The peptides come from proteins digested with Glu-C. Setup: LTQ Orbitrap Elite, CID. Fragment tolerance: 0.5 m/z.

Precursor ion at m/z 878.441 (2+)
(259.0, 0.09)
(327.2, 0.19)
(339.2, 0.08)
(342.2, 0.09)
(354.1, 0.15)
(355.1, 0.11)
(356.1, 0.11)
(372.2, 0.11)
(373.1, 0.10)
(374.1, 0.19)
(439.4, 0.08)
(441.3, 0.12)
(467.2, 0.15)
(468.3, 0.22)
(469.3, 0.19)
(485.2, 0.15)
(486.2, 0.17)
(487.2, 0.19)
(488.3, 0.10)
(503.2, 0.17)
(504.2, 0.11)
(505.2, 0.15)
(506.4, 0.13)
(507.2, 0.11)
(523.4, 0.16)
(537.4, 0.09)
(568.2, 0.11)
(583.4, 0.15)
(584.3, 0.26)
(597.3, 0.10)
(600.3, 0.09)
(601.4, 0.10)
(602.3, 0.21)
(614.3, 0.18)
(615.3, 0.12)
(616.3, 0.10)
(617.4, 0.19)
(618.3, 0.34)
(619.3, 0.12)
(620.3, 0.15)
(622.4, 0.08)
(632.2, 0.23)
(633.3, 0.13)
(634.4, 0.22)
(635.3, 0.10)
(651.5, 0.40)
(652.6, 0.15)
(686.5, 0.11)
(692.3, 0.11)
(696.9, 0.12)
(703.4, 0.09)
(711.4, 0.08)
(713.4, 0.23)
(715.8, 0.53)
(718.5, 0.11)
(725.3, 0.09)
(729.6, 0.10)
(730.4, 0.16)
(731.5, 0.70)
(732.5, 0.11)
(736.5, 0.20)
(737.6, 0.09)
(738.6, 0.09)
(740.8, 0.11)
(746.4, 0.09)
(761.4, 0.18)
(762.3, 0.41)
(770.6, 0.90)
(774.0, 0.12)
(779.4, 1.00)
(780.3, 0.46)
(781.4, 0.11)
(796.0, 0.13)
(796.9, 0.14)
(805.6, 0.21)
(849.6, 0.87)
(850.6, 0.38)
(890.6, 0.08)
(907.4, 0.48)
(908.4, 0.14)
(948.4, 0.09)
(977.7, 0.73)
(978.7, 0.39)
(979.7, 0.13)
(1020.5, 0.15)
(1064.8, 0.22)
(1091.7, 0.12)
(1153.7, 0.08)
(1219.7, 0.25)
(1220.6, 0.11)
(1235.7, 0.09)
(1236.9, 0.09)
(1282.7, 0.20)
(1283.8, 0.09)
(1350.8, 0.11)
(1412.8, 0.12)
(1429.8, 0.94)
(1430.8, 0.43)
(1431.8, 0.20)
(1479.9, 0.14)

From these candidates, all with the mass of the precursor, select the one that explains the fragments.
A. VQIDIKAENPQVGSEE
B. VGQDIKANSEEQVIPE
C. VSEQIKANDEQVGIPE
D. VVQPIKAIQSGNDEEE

Candidate D, VVQPIKAIQSGNDEEE.

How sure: confident, 99%
Peak labels: [(635.3, "y5"), (692.3, "y6"), (779.4, "y7"), (907.4, "y8"), (1020.5, "y9"), (1219.7, "y11"), (1429.8, "y13"), (715.8, "y13++"), (327.2, "b3"), (537.4, "b5"), (736.5, "b7"), (849.6, "b8"), (977.7, "b9"), (1064.8, "b10"), (1235.7, "b12"), (1350.8, "b13"), (1479.9, "b14"), (503.2, "y4-H2O"), (762.3, "y7-NH3"), (770.6, "y14-H2O++"), (718.5, "b7-H2O"), (737.6, "b7 M+1"), (780.3, "y7 M+1"), (850.6, "b8 M+1"), (908.4, "y8 M+1"), (978.7, "b9 M+1"), (1220.6, "y11 M+1"), (1430.8, "y13 M+1")]